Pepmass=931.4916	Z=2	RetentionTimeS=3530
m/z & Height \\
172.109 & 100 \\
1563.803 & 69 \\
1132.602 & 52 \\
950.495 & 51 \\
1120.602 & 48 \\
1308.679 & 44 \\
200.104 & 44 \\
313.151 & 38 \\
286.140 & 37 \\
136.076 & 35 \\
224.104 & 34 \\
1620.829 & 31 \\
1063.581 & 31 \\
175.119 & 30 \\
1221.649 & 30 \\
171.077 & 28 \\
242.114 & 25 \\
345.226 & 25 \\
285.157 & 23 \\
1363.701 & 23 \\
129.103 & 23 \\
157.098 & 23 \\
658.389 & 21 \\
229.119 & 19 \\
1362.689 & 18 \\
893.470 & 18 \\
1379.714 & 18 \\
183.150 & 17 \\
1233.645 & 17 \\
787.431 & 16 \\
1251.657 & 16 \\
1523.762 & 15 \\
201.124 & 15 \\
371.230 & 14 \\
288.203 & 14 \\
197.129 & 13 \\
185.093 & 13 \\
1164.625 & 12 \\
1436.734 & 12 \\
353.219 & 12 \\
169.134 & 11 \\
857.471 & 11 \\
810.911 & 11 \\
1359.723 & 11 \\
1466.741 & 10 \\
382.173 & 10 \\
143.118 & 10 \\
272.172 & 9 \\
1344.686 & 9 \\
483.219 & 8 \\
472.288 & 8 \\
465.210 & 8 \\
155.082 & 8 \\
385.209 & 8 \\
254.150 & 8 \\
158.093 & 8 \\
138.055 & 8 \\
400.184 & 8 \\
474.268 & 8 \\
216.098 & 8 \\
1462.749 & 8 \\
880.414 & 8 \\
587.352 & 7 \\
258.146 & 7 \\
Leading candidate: AAVPSGASTGIYEALE(cam)LR (75%)
Marked peaks: 175.119: y1 | 288.203: y2 | 474.268: y3 | 587.352: y4 | 658.389: y5 | 787.431: y6 | 950.495: y7 | 1063.581: y8 | 1120.602: y9 | 1221.649: y10 | 1308.679: y11 | 1379.714: y12 | 1436.734: y13 | 1523.762: y14 | 1620.829: y15 | 810.911: y15^2 | 158.093: y1-17 | 1362.689: y12-17 | 216.098: int SGA | 224.104: int PSG-18 | 242.114: int PSG | 313.151: int PSGA | 400.184: int PSGAS | 136.076: imm. Y | 1363.701: y12-17 M+1

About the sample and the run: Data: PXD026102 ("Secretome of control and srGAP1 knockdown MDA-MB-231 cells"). Sample organism: Homo sapiens. Sample conditions: strain: MDA-MB-231; material: conditioned medium (secretome); health: breast cancer; time: 48 h conditioning. Digestion protease: trypsin. Instrument = Q Exactive HF.